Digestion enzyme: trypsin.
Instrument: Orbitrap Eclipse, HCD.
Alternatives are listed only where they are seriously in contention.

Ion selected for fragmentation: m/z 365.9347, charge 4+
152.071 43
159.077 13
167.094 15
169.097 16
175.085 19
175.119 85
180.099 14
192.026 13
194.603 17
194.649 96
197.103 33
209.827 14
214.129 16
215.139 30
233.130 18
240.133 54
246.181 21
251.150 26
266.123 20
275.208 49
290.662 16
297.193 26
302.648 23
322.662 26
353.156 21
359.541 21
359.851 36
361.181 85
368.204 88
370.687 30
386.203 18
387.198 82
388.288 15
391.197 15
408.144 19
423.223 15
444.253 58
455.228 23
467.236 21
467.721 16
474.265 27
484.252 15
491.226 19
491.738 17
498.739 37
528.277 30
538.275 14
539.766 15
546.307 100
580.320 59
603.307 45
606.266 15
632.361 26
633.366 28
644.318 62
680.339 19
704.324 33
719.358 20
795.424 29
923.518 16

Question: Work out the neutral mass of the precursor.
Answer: The neutral mass is 1459.710 Da, from (m/z − 1.00728) × 4.

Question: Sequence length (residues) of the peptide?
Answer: Length: 14 residues.

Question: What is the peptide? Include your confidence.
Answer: GRPGPSAGHPQM(+15.99)PR (very strong, 99%)

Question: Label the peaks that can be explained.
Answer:
* 175.119 = y1
* 644.318 = y5
* 322.662 = y5²⁺
* 391.197 = y6²⁺
* 455.228 = y8²⁺
* 498.739 = y9²⁺
* 214.129 = b2
* 368.204 = b4
* 233.130 = b5²⁺
* 680.339 = b8
* 580.320 = y5-CH4SO
* 290.662 = y5-CH4SO²⁺
* 423.223 = y8-CH4SO²⁺
* 197.103 = b2-NH3
* 266.123 = AGH internal
* 353.156 = SAGH internal
Looks chimeric with: LEKPAKYEDIKK, 4+, precursor 366.21. Ions: y2 275.208, y3 388.288, y5 632.361, y6 795.424, y7 923.518